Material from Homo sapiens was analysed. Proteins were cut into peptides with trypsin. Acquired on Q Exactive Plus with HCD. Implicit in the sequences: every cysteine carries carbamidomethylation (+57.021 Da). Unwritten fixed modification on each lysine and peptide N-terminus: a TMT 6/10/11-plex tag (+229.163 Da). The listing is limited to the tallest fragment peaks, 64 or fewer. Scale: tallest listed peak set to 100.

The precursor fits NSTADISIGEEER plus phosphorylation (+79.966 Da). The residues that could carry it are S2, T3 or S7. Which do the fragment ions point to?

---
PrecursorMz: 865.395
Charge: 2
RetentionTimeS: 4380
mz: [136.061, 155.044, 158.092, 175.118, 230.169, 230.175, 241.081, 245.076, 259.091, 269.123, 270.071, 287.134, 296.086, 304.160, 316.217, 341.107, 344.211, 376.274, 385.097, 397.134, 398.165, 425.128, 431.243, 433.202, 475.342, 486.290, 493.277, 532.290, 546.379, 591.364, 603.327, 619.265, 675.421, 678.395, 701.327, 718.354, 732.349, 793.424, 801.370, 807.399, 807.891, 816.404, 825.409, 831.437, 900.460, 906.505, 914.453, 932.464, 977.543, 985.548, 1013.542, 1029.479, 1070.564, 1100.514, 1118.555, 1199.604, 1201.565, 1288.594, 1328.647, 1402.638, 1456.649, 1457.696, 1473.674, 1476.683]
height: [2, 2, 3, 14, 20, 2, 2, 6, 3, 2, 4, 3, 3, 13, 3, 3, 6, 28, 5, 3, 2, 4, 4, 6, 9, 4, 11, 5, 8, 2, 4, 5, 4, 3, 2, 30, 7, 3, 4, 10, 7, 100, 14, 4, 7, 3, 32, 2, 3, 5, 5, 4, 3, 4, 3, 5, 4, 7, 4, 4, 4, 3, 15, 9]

The site is S7, and the peptide is written NSTADIS[+79.9663]IGEEER. b3 at 532.290, b4 at 603.327 and b5 at 718.354: consistent with S7, not with T3. Fits S7, not S2: b3 at 532.290, b4 at 603.327 and b5 at 718.354.

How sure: high
Marked peaks: 175.12 is y1, 304.16 is y2, 433.20 is y3, 619.27 is y5, 732.35 is y6, 344.21 is b1, 431.24 is b2, 532.29 is b3, 603.33 is b4, 718.35 is b5, 831.44 is b6, 158.09 is y1-17, 287.13 is y2-17, 801.37 is y7-98, 914.45 is y8-98, 1029.48 is y9-98, 1100.51 is y10-98, 1201.57 is y11-98, 1288.59 is y12-98, 701.33 is b5-17, 900.46 is b7-98, 1013.54 is b8-98, 1070.56 is b9-98, 1199.60 is b10-98, 1328.65 is b11-98, 1457.70 is b12-98, 316.22 is a1, 816.40 is precursor-98^2+, 241.08 is internal EE-18, 259.09 is internal EE, 230.17 is intact tag